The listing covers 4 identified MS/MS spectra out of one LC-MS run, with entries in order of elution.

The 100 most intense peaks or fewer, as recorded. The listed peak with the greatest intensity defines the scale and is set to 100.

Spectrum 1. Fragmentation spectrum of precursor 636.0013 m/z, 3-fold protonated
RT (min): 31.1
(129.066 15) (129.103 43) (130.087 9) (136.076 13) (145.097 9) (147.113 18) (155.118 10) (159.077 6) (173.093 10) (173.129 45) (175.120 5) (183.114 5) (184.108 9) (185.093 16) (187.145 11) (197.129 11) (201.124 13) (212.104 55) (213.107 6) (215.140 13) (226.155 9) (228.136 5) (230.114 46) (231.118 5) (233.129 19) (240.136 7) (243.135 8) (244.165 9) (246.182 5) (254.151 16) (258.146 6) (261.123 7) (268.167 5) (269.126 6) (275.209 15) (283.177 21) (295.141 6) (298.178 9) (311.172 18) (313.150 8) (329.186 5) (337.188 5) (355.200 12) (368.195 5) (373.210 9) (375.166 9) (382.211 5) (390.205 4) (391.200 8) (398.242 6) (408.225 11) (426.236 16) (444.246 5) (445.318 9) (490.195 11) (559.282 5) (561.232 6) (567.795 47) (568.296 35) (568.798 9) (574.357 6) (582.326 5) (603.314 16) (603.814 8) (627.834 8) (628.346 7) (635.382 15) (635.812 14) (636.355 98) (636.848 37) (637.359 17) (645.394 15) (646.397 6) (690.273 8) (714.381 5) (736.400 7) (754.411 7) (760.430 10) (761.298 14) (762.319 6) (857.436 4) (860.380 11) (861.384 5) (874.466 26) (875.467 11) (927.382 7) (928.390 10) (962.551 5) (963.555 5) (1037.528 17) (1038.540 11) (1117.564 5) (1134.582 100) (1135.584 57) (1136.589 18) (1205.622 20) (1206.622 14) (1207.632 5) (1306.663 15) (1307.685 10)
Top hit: GATVGTLTAPYNDAEAVKK, probability 99%
Matched intensity: 65%; Residues whose order the peaks leave open: G1-A2, G5-L7, A16-V17
Identified fragments: 147.113: y(1) | 275.209: y(2) | 445.318: y(4) | 574.357: y(5) | 645.394: y(6) | 760.430: y(7) | 874.466: y(8) | 1037.528: y(9) | 1134.582: y(10) | 567.795: y(10) 2+ | 1205.622: y(11) | 603.314: y(11) 2+ | 1306.663: y(12) | 129.066: b(2) | 230.114: b(3) | 329.186: b(4) | 129.103: y(1)-H2O | 130.087: y(1)-NH3 | 857.436: y(8)-NH3 | 1117.564: y(10)-NH3 | 559.282: y(10)-NH3 2+ | 212.104: b(3)-H2O | 311.172: b(4)-H2O | 368.195: b(5)-H2O | 582.326: b(7)-H2O | 754.411: b(9)-H2O | 145.097: internal AT-CO | 159.077: internal GT | 173.093: internal AT | 173.129: internal TV-CO | 183.114: internal TV-H2O | 187.145: internal TL-CO | 197.129: internal TL-H2O | 201.124: internal TV | 215.140: internal TL | 233.129: internal PY-CO | 240.136: internal TVG-H2O | 258.146: internal TVG | 261.123: internal PY | 373.210: internal GTLT | 375.166: internal PYN | 490.195: internal PYND | 561.232: internal PYNDA | 690.273: internal PYNDAE | 136.076: imm(Y) | 213.107: b(3)-H2O isotope | 231.118: b(3) isotope | 568.296: y(10) 2+ isotope | 568.798: y(10) 2+ 2nd isotope | 603.814: y(11) 2+ isotope | 646.397: y(6) isotope | 875.467: y(8) isotope | 1038.540: y(9) isotope | 1135.584: y(10) isotope | 1136.589: y(10) 2nd isotope | 1206.622: y(11) isotope | 1207.632: y(11) 2nd isotope

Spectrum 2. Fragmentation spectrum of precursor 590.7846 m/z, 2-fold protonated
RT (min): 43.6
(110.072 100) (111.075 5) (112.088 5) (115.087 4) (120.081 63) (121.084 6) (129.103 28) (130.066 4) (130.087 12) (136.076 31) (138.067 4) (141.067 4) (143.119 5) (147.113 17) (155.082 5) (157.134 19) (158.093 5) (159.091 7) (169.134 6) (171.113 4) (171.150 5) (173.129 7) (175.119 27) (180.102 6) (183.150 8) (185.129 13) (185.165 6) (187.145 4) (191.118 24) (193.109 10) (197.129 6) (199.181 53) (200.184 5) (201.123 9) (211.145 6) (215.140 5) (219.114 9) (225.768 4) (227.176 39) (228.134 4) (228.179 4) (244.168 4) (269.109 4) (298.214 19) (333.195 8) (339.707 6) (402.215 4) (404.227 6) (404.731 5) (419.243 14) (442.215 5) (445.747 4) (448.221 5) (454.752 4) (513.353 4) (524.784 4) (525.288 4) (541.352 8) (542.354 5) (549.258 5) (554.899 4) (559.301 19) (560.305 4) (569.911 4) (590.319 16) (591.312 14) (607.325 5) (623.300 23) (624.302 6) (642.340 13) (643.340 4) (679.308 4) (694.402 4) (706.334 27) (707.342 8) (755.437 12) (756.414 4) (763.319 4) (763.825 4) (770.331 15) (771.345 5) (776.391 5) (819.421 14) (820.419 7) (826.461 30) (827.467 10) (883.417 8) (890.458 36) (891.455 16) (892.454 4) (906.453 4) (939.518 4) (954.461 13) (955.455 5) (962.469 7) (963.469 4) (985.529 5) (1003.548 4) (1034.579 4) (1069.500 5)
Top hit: AFADNITDWK, probability 98%
Matched intensity: 18%; Residues whose order the peaks leave open: A1-F2, A3-D4, N5-I6
Identified fragments: 147.113: y(1) | 333.195: y(2) | 448.221: y(3) | 549.258: y(4) | 776.391: y(6) | 962.469: y(8) | 219.114: b(2) | 129.103: y(1)-H2O | 130.087: y(1)-NH3 | 191.118: a(2) | 120.081: imm(F) | 159.091: imm(W) | 121.084: imm(F) isotope | 963.469: y(8) isotope
Probable second peptide in the scan: LLALM(+15.99)GM(+15.99)PFR, charge 2, m/z 590.81; its peaks: 175.119: y(1) | 227.176: b(2) | 298.214: b(3) | 419.243: y(3) | 623.300: y(5) | 770.331: y(6) | 883.417: y(7) | 954.461: y(8)

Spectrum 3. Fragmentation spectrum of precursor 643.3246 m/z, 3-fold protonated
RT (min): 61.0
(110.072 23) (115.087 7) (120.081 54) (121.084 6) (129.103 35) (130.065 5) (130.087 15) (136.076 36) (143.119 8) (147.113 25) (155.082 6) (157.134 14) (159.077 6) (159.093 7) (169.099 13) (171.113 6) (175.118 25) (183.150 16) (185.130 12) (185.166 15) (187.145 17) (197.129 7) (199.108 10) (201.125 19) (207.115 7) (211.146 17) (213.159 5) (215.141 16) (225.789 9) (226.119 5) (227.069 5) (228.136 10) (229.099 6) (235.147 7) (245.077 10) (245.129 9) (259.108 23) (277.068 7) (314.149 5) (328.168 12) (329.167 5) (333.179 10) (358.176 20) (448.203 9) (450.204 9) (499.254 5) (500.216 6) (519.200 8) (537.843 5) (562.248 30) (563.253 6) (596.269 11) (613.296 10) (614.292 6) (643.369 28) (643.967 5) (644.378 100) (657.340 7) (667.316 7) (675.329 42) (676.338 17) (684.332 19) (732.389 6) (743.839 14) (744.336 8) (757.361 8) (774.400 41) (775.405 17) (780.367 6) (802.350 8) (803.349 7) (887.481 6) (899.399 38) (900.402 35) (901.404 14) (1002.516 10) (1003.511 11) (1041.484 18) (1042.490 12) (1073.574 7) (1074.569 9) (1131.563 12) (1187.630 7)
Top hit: LADAQNALEDIVLNDGEK, probability 99%
Matched intensity: 34%; Residues whose order the peaks leave open: L1-A2, D3-Q5, G16-E17
Identified fragments: 147.113: y(1) | 333.179: y(3) | 448.203: y(4) | 562.248: y(5) | 675.329: y(6) | 774.400: y(7) | 887.481: y(8) | 1002.516: y(9) | 1131.563: y(10) | 185.130: b(2) | 499.254: b(5) | 613.296: b(6) | 684.332: b(7) | 1041.484: b(10) | 129.103: y(1)-H2O | 130.087: y(1)-NH3 | 329.167: y(6)-H2O 2+ | 757.361: y(7)-NH3 | 596.269: b(6)-NH3 | 667.316: b(7)-NH3 | 157.134: a(2) | 314.149: internal AQN | 563.253: y(5) isotope | 676.338: y(6) isotope | 775.405: y(7) isotope | 1003.511: y(9) isotope | 1042.490: b(10) isotope

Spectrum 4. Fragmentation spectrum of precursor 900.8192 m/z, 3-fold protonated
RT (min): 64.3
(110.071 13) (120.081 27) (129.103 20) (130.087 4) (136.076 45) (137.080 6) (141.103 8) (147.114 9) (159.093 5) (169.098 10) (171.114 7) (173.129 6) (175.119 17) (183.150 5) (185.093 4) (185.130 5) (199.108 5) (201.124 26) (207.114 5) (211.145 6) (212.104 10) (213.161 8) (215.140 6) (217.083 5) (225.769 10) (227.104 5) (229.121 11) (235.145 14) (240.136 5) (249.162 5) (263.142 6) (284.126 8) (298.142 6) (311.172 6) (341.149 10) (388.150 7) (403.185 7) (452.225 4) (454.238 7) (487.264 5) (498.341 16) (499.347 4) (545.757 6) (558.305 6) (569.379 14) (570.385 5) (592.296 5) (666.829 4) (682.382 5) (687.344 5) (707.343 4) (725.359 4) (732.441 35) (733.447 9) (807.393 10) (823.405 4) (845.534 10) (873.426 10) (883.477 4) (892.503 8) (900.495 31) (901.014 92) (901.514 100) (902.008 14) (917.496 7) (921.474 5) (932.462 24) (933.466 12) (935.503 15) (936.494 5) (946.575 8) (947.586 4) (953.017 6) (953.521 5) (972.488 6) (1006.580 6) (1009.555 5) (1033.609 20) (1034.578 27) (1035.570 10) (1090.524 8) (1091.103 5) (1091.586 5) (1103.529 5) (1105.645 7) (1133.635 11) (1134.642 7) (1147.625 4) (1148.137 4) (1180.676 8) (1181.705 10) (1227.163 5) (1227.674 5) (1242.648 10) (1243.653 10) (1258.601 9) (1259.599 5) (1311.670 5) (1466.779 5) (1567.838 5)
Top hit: EENPRVPIVVTGNDFSTLYAPLIR, probability 99%
Matched intensity: 32%; Residues whose order the peaks leave open: E1-V6, P7-I8, G12-D14, P21-I23
Identified fragments: 175.119: y(1) | 498.341: y(4) | 569.379: y(5) | 732.441: y(6) | 845.534: y(7) | 946.575: y(8) | 1033.609: y(9) | 1180.676: y(10) | 1466.779: y(13) | 1567.838: y(14) | 883.477: y(16) 2+ | 725.359: b(6) | 935.503: b(8) | 1034.578: b(9) | 1133.635: b(10) | 707.343: b(6)-H2O | 917.496: b(8)-H2O | 1105.645: a(10) | 341.149: internal ENP | 388.150: internal TGND | 120.081: imm(F) | 136.076: imm(Y) | 137.080: imm(Y) isotope | 499.347: y(4) isotope | 570.385: y(5) isotope | 733.447: y(6) isotope | 947.586: y(8) isotope | 1134.642: b(10) isotope

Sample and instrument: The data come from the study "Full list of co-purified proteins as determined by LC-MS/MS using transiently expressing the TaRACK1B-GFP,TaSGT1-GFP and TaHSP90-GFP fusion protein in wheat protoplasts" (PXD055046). Organism(s): Triticum aestivum. The sample: material: protoplasts; genotype: transient expression of TaSGT1-GFP; treatment: bait TaSGT1-GFP; time: 16 h after transfection; extract: immunoprecipitation eluate. Protein digestion was performed with trypsin. Fragmentation type: HCD.